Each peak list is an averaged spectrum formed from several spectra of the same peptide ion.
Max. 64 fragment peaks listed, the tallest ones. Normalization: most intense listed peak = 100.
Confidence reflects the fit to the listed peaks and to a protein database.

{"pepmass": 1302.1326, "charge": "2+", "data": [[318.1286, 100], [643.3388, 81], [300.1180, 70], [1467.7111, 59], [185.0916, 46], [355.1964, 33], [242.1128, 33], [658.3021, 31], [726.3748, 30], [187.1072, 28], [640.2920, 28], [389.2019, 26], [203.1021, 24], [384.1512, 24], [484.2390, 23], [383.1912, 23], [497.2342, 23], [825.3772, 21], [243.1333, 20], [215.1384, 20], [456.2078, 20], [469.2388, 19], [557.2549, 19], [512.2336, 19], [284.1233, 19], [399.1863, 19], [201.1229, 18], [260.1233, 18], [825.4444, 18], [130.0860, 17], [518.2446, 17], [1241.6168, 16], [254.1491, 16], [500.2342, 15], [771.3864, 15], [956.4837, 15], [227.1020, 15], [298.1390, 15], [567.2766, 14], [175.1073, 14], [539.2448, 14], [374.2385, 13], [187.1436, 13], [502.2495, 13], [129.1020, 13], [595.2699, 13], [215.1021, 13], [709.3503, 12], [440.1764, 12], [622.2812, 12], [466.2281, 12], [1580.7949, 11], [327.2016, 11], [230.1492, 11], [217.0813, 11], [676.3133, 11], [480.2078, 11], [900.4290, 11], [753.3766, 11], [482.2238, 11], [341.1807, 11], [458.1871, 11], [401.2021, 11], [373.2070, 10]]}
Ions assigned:
374.2385 → y3 +NIK
643.3388 → y6 +PGD
203.1021 → b2 +TT
318.1286 → b3 +D
518.2446 → b5 +VT
676.3133 → b7 +GT
129.1020 → y1-H2O
130.0860 → y1-NH3
185.0916 → b2-H2O
300.1180 → b3-H2O
399.1863 → b4-H2O
500.2342 → b5-H2O
557.2549 → b6-H2O
658.3021 → b7-H2O
771.3864 → b8-H2O
900.4290 → b9-H2O
175.1073 → a2
242.1128 → int. TGT-H2O
260.1233 → int. TGT
284.1233 → int. PEG
373.2070 → int. TGTI
383.1912 → int. PEGV
384.1512 → int. PGDN
401.2021 → int. GTIE
497.2342 → int. PGDNI
512.2336 → int. PEGVE
Interpretation: TTDVTGTIELPEGVEM(cam)VMPGDNIK
ID confidence: tentative, 50%
Other contenders: TTDVTGTIELPEGVEMVM(cam)PGDNIK - doubtful, 35%; other - doubtful, 15%
Positional isomers that this scan does not fully resolve.

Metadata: Species of origin: Escherichia coli. Fragmentation type: HCD.